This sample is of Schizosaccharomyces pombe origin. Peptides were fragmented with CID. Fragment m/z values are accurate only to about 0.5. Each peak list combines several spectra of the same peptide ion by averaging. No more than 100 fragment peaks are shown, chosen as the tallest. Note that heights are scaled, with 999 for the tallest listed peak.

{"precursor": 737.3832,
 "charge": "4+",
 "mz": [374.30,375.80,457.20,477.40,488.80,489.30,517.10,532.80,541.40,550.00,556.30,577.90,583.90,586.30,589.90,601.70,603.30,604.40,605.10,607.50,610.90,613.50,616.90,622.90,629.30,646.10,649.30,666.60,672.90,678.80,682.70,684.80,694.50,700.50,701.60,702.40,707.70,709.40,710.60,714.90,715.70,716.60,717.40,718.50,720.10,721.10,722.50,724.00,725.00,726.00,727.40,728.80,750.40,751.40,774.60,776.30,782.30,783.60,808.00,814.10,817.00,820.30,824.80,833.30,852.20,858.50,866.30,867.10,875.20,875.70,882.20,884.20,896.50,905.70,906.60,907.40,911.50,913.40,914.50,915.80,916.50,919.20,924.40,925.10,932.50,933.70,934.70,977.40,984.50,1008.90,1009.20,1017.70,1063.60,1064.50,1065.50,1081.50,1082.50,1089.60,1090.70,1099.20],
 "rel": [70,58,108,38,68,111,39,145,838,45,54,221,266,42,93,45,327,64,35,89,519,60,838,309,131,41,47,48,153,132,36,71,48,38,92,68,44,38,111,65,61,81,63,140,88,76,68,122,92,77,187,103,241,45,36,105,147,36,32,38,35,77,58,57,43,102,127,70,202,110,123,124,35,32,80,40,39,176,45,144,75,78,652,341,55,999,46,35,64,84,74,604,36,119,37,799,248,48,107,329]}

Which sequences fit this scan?
  QTAEAYLGKPVTHAVVTVPAYFNDAQR (0.99)

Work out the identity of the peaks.
374.30 = y3, 489.30 = y4, 603.30 = y5, 750.40 = y6, 913.40 = y7, 457.20 = y7 2+, 984.50 = y8, 1081.50 = y9, 541.40 = y9 2+, 884.20 = b17 2+, 589.90 = b17 3+, 933.70 = b18 2+, 622.90 = b18 3+, 1017.70 = b20 2+, 1099.20 = b21 2+, 782.30 = b22 3+, 1064.50 = y9-NH3, 875.20 = b17-H2O 2+, 776.30 = y14 2+ or b22-H2O 3+, 604.40 = y5 iso1, 751.40 = y6 iso1, 914.50 = y7 iso1, 1065.50 = y9-NH3 iso1, 1082.50 = y9 iso1

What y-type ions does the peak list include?
y3, y4, y5, y6, y7, y8 and y9.

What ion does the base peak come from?
Ion: b18 2+. m/z: 933.70. Corresponds to the first 18 residues (QTAEAYLGKPVTHAVVTV), charge 2+.

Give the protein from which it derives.
Endoplasmic reticulum chaperone BiP (bip1, P36604), residues 160 to 186.

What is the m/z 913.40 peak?
The signal at m/z 913.40 is annotated y7: the last 7 residues (YFNDAQR), charge 1+.